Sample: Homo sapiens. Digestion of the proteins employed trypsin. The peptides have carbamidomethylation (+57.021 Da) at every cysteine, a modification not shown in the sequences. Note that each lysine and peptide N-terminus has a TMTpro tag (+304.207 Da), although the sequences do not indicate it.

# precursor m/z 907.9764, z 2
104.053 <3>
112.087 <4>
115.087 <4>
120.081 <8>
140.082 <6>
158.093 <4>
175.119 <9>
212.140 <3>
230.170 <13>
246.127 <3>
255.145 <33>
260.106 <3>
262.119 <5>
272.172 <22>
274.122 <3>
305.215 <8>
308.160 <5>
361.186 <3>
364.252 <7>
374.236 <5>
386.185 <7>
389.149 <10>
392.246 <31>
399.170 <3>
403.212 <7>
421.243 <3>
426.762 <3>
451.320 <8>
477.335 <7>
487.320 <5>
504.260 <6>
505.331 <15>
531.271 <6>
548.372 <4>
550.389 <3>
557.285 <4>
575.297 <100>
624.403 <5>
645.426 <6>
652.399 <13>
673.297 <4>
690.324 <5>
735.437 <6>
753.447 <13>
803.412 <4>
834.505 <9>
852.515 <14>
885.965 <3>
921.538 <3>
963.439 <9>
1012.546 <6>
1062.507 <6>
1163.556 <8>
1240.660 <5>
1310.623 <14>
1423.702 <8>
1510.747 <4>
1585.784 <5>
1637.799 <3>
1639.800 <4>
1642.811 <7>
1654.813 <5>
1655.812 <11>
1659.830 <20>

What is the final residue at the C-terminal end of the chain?
Residue: arginine (R).

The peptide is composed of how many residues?
Residues: 13.

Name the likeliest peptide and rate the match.
SIFTVCLDATMPR
Match confidence: 99%

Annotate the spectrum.
104.053 immonium M, 112.087 immonium R-NH3, 120.081 immonium F, 158.093 y1-NH3+, 175.119 y1+, 246.127 internal CL-CO, 255.145 y2-NH3+, 260.106 internal VC, 272.172 y2+, 274.122 internal CL, 305.215 intact tag, 364.252 a1+, 386.185 y3-NH3+, 389.149 internal CLD, 392.246 b1+, 403.212 y3+, 477.335 a2+, 487.320 b2-H2O+, 504.260 y4+, 505.331 b2+, 557.285 y5-H2O+, 575.297 y5+, 624.403 a3+, 652.399 b3+, 673.297 y6-NH3+, 690.324 y6+, 735.437 b4-H2O+, 753.447 b4+, 803.412 y7+, 834.505 b5-H2O+, 852.515 b5+, 963.439 y8+, 1012.546 b6+, 1062.507 y9+, 1163.556 y10+, 1240.660 b8+, 1310.623 y11+, 1423.702 y12+

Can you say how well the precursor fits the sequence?
Theory gives m/z 907.9768; the error is then -0.5 ppm.